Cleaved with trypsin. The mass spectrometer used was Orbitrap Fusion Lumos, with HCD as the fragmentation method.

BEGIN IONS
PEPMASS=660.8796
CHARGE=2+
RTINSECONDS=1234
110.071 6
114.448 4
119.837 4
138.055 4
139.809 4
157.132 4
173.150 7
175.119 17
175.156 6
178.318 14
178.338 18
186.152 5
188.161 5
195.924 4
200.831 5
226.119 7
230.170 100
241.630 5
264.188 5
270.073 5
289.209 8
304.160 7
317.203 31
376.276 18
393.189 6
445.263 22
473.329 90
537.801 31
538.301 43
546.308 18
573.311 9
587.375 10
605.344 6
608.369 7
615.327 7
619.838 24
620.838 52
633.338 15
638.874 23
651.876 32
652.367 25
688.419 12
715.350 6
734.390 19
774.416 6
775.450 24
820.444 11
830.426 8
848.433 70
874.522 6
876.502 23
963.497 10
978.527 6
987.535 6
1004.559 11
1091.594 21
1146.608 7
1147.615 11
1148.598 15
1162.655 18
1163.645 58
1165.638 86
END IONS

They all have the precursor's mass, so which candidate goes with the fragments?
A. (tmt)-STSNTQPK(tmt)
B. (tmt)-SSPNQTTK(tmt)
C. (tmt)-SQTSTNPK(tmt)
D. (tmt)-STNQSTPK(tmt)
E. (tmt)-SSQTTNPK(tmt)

Pick C, (tmt)-SQTSTNPK(tmt). Series b and y, matched ions: 5 for A, 4 for B, 13 for C, 5 for D and 9 for E.

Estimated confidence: 0.99
Marked peaks: intact tag = 230.170, a1 = 289.209, b1 = 317.203, y1 = 376.276, b2 = 445.263, y2 = 473.329, b3 = 546.308, y3 = 587.375, a4 = 605.344, b4-H2O = 615.327, b4 = 633.338, precursor-H2O++ = 651.876, precursor-NH3++ = 652.367, y4 = 688.419, b5 = 734.390, y5 = 775.450, b6-H2O = 830.426, b6 = 848.433, y6 = 876.502, y7-NH3 = 987.535, y7 = 1004.559